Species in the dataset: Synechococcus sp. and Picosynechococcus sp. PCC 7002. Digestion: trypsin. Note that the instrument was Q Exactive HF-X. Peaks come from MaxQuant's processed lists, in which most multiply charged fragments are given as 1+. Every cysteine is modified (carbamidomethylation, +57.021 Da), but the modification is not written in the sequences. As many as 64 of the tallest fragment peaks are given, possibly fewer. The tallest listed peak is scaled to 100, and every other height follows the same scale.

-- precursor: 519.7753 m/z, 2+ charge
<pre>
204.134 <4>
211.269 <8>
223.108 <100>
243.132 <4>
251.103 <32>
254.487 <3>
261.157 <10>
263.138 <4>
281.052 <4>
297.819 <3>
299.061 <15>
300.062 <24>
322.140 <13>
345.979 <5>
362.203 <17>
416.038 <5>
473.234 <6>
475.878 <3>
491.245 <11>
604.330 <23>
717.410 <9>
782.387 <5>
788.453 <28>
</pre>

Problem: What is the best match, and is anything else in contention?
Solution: SYAIIETGGK 99%

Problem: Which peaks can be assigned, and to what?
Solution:
mz,ion
204.134,y2+
223.108,a2+
243.132,int IE
251.103,b2+
261.157,y3+
322.140,b3+
362.203,y4+
473.234,y5-H2O+
491.245,y5+
604.330,y6+
717.410,y7+
788.453,y8+